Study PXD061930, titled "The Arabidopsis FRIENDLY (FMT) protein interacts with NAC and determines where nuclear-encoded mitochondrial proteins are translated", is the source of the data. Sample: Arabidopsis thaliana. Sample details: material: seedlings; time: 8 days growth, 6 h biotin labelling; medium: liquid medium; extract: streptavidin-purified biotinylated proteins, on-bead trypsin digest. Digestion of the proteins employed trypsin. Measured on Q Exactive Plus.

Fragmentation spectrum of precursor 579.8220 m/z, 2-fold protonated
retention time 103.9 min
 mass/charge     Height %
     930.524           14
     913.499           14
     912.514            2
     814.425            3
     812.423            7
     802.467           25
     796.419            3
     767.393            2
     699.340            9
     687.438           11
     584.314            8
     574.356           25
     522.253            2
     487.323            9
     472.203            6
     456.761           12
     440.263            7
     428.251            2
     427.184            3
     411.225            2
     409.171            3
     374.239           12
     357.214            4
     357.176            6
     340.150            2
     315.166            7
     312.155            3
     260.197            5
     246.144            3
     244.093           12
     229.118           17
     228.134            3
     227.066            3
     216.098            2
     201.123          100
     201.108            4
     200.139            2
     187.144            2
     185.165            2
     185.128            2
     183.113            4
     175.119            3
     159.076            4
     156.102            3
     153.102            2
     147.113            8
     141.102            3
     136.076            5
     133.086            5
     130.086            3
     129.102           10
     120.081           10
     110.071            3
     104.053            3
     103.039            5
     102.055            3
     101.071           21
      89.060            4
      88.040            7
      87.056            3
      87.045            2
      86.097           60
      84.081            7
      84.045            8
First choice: DIQDISLNLK, 0.99
Mods: none | Elemental formula: C50H87N13O18 | Precursor mass error: +0.2 ppm | Cleavages seen: 8 of 9 | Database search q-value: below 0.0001 | From protein: Sucrose-phosphate synthase 1 (SPS1, Q94BT0) | Residues: 695-704 | Taxon: Arabidopsis thaliana | Neutral mass: 1157.629 Da
Annotated peaks: a2 (201.123) | imm L/I (86.097) | y5 (574.356) | y7 (802.467) | imm Q (101.071) | b2 (229.118) | y8-NH3 (913.499) | y8 (930.524) | y3 (374.239) | internal-QD (244.093) | y8-H2O^2 (456.761) | y6 (687.438) | y1-H2O (129.102) | y4 (487.323) | y1 (147.113) | imm Q-NH3 (84.045) | imm K-NH3 (84.081) | internal-SLN (315.166) | a1 (88.040) | b3 (357.176) | b4 (472.203) | y2 (260.197) | y3-NH3 (357.214) | imm N (87.056) | y1-NH3 (130.086) | internal-LN (228.134) | y8-H2O (912.514) | b3-NH3 (340.150) | internal-QD-CO (216.098) | internal-ISLN (428.251) | internal-LN-CO (200.139) | b7-H2O (767.393)
Likely also present: DLKLENTLLDGSPAPR (3+, m/z 580.32): y1 (175.119) | y4 (440.263) | y6 (584.314) | y7 (699.340) | y8 (812.423) | b7 (814.425)